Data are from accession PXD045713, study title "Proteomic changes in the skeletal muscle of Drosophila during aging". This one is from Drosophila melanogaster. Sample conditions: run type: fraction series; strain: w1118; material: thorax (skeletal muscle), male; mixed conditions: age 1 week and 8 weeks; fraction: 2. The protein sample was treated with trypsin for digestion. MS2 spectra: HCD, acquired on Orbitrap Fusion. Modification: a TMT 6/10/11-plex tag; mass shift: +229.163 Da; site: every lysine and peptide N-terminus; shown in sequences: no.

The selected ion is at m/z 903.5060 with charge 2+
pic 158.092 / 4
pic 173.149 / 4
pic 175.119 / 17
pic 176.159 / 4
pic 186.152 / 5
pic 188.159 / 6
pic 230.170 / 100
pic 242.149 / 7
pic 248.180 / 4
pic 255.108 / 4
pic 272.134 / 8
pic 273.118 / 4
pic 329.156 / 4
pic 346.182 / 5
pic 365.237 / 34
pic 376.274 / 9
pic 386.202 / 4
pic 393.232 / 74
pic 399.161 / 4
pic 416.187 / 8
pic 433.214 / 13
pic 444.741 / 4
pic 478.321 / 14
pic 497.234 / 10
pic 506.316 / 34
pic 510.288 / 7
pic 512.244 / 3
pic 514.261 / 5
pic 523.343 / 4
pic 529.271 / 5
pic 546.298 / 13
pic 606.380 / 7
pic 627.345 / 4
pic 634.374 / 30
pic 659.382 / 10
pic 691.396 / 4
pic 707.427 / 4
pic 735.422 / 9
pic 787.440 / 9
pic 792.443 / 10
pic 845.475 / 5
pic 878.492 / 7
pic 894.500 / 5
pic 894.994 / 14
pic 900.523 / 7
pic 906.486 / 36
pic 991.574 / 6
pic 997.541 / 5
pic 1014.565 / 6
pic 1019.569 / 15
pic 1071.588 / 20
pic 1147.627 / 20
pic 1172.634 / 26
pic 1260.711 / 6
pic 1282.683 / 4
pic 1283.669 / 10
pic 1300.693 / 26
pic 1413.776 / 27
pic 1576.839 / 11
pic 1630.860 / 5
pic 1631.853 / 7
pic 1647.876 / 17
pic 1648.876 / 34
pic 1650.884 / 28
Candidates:
1. YIQTGNIQILSGNR, confident
Formula: C76[13C]4H133N22[15N]O24
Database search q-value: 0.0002
Source protein: DNA topoisomerase 2 (Top2, P15348)
Residues: 887-900
Fragment matches: y1 at 175.119; y3 at 346.182; y4 at 433.214; y5 at 546.298; y6 at 659.382; y7 at 787.440; y8 at 900.523; y9 at 1014.565; y10 at 1071.588; y11 at 1172.634; y12 at 1300.693; y13 at 1413.776; b1 at 393.232; b2 at 506.316; b3 at 634.374; b4 at 735.422; b5 at 792.443; b6 at 906.486; b7 at 1019.569; b8 at 1147.627; b9 at 1260.711; y1-NH3 at 158.092; y2-NH3 at 272.134; y3-NH3 at 329.156; y4-NH3 at 416.187; y5-NH3 at 529.271; y9-NH3 at 997.541; y12-H2O at 1282.683; y12-NH3 at 1283.669; a1 at 365.237; a2 at 478.321; a3 at 606.380; a4 at 707.427; a6 at 878.492; a7 at 991.574; p-H2O^2+ at 894.500; p-NH3^2+ at 894.994; int IQ at 242.149; int TGN-H2O at 255.108; int TGN at 273.118; int TGNI at 386.202; whole tag at 230.170